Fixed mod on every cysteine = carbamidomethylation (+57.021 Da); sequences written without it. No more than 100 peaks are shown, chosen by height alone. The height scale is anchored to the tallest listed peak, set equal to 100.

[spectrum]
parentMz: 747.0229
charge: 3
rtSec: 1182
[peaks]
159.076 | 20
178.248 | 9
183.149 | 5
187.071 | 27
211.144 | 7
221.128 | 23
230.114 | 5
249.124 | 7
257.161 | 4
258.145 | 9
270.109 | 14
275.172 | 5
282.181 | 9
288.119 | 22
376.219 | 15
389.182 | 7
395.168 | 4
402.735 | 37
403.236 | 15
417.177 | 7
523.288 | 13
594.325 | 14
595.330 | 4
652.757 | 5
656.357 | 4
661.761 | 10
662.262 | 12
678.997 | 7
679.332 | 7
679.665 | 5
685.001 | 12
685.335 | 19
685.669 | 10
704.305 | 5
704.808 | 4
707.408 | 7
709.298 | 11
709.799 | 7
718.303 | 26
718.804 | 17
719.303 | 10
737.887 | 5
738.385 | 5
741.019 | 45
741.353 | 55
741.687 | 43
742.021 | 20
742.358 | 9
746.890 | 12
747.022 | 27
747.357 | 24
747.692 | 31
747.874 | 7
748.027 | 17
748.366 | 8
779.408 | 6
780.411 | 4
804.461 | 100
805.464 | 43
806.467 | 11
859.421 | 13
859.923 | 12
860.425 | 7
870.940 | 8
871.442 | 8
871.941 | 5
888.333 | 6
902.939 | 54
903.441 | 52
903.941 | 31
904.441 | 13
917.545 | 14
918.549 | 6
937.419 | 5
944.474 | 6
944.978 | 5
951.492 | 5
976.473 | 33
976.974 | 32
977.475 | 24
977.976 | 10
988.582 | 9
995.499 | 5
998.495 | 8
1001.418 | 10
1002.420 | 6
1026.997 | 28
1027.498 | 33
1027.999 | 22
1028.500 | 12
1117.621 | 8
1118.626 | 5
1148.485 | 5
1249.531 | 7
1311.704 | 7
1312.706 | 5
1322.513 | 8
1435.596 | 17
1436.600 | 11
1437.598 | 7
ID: GETFSCM[+15.9949]VGHEALPLAFTQK (confidence 99%)
PTMs: oxidation on M7
Monoisotopic mass: 2238.0449 Da
Error: +0.9 ppm
Matched intensity: 90%
Backbone bonds with an ion: 15 of 19
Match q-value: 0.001
Neutral mass: 2238.047 Da
Order not shown by the fragments: G1-E2, M7-V8, G9-H10, Q19-K20
Peak labels:
275.172	y2
376.219	y3
523.288	y4
594.325	y5
707.408	y6
804.461	y7
402.735	y7 2+
917.545	y8
988.582	y9
1117.621	y10
1311.704	y12
656.357	y12 2+
779.408	y14 2+
859.421	y15 2+
902.939	y16 2+
976.473	y17 2+
1026.997	y18 2+
685.001	y18 3+
187.071	b2
288.119	b3
1322.513	b12
661.761	b12 2+
1435.596	b13
718.303	b13 2+
257.161	y2-H2O
258.145	y2-NH3
870.940	y16-CH4SO 2+
944.474	y17-CH4SO 2+
270.109	b3-H2O
417.177	b4-H2O
652.757	b12-H2O 2+
709.298	b13-H2O 2+
159.076	a2
741.019	precursor-H2O 3+
747.022	precursor 3+
183.149	internal LP-CO
211.144	internal LP
221.128	internal TF-CO
230.114	internal TQ
249.124	internal TF
282.181	internal ALP
395.168	internal GHEA
403.236	y7 2+ isotope
595.330	y5 isotope
662.262	b12 2+ isotope
685.335	y18 3+ isotope
685.669	y18 3+ 2nd isotope
709.799	b13-H2O 2+ isotope
718.804	b13 2+ isotope
719.303	b13 2+ 2nd isotope
741.353	precursor-H2O 3+ isotope
741.687	precursor-H2O 3+ 2nd isotope
742.021	precursor-H2O 3+ 3rd isotope
747.357	precursor 3+ isotope
747.692	precursor 3+ 2nd isotope
748.027	precursor 3+ 3rd isotope
805.464	y7 isotope
806.467	y7 2nd isotope
859.923	y15 2+ isotope
860.425	y15 2+ 2nd isotope
871.442	y16-CH4SO 2+ isotope
871.941	y16-CH4SO 2+ 2nd isotope
903.441	y16 2+ isotope
903.941	y16 2+ 2nd isotope
904.441	y16 2+ 3rd isotope
918.549	y8 isotope
944.978	y17-CH4SO 2+ isotope
976.974	y17 2+ isotope
977.475	y17 2+ 2nd isotope
977.976	y17 2+ 3rd isotope
1027.498	y18 2+ isotope
1027.999	y18 2+ 2nd isotope
1028.500	y18 2+ 3rd isotope
1118.626	y10 isotope
1312.706	y12 isotope
1436.600	b13 isotope
1437.598	b13 2nd isotope

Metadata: The sample is from Homo sapiens. Experimental condition: material: blood plasma IgG; clinical group: healthy control. The protease used was trypsin. Which instrument and fragmentation? Orbitrap Fusion Lumos and HCD.